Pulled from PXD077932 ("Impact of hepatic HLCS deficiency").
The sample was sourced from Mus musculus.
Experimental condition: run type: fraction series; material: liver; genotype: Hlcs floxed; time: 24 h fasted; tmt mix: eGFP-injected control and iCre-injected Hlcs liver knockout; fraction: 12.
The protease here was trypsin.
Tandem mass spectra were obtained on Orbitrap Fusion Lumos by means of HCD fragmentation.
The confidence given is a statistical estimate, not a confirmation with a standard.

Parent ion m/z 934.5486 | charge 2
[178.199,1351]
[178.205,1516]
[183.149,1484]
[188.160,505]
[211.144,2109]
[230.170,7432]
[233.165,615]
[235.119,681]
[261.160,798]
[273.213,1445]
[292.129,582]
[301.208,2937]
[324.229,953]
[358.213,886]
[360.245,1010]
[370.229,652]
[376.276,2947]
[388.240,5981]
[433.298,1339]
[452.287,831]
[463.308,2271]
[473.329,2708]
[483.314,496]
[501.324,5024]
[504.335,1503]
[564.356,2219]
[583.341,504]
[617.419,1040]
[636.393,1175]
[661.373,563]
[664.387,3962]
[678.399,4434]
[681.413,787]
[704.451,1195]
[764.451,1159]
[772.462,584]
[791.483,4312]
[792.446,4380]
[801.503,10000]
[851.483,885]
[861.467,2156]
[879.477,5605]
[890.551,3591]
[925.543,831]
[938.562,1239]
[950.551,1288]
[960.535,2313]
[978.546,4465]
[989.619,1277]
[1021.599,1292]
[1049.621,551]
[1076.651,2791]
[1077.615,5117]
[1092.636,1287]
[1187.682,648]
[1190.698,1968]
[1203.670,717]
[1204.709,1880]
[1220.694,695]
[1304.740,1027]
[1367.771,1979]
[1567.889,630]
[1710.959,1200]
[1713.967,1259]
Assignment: (tmt)-ASIYQSVVINTSK(tmt) [confident]
Backbone bonds with an ion: 12 of 12; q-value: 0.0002; Source protein: Flavin-containing monooxygenase 5 (Fmo5, P97872); Position in protein: 53-65; Neutral mass: 1867.083 Da; Residues whose order the peaks leave open: none
Annotated peaks:
[178.199,1351] "none"
[178.205,1516] "none"
[183.149,1484] "none"
[188.160,505] "none"
[211.144,2109] "none"
[230.170,7432] "intact tag"
[233.165,615] "none"
[235.119,681] "none"
[261.160,798] "none"
[273.213,1445] "a1"
[292.129,582] "int. YQ"
[301.208,2937] "b1"
[324.229,953] "none"
[358.213,886] "none"
[360.245,1010] "a2"
[370.229,652] "b2-H2O"
[376.276,2947] "y1"
[388.240,5981] "b2"
[433.298,1339] "none"
[452.287,831] "none"
[463.308,2271] "y2"
[473.329,2708] "a3"
[483.314,496] "b3-H2O"
[501.324,5024] "b3"
[504.335,1503] "none"
[564.356,2219] "y3"
[583.341,504] "none"
[617.419,1040] "none"
[636.393,1175] "a4"
[661.373,563] "y4-NH3"
[664.387,3962] "b4"
[678.399,4434] "y4"
[681.413,787] "none"
[704.451,1195] "none"
[764.451,1159] "a5"
[772.462,584] "none"
[791.483,4312] "y5"
[792.446,4380] "b5"
[801.503,10000] "none"
[851.483,885] "a6"
[861.467,2156] "b6-H2O"
[879.477,5605] "b6"
[890.551,3591] "y6"
[925.543,831] "prec-H2O(2+)"
[938.562,1239] "none"
[950.551,1288] "a7"
[960.535,2313] "b7-H2O"
[978.546,4465] "b7"
[989.619,1277] "y7"
[1021.599,1292] "none"
[1049.621,551] "a8"
[1076.651,2791] "y8"
[1077.615,5117] "b8"
[1092.636,1287] "none"
[1187.682,648] "y9-NH3"
[1190.698,1968] "b9"
[1203.670,717] "none"
[1204.709,1880] "y9"
[1220.694,695] "none"
[1304.740,1027] "b10"
[1367.771,1979] "y10"
[1567.889,630] "y12"
[1710.959,1200] "none"
[1713.967,1259] "none"